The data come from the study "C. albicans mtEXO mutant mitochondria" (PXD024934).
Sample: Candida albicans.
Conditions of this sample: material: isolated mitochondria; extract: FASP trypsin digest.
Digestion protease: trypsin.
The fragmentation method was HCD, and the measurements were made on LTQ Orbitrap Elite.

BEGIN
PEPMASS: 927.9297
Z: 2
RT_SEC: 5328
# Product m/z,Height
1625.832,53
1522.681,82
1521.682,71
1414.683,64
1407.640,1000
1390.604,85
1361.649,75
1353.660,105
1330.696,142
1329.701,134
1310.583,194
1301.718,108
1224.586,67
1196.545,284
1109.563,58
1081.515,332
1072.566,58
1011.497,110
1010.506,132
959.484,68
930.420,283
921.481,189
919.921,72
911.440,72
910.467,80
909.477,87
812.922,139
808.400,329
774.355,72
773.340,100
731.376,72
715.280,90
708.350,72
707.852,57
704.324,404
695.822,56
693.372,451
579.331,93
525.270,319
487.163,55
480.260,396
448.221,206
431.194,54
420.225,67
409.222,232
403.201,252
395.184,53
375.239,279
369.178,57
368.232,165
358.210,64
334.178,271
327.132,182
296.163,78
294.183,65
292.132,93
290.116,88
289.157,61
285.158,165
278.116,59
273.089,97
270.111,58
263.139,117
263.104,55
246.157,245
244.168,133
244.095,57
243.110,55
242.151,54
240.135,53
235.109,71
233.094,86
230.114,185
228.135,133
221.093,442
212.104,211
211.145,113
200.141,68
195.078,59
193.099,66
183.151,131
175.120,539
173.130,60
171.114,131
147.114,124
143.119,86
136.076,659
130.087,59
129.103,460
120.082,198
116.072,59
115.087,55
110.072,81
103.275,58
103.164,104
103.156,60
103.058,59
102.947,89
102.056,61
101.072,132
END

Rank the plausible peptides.
YGLNPNDC[+57.0215]LDNVAYAR - 99%

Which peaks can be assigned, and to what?
y12 1407.640 | immonium Y 136.076 | y1 175.120 | y6 693.372 | b2 221.093 | y12^2 704.324 | y4 480.260 | y9 1081.515 | y7 808.400 | y10 1196.545 | b3 334.178 | y2 246.157 | y3 409.222 | internal NP 212.104 | b4 448.221 | y11 1310.583 | y8 921.481 | internal PND 327.132 | internal GLN 285.158 | internal LN 228.135 | internal GL 171.114 | y5 579.331 | internal PNDC[+57.0215]LD 715.280 | internal GL-CO 143.119 | y12-NH3 1390.604 | y13 iso1 1522.681 | y13 1521.682 | internal AY 235.109 | internal LN-CO 200.141 | a4 420.225 | a2 193.099 | internal PNDC[+57.0215] 487.163 | b4-NH3 431.194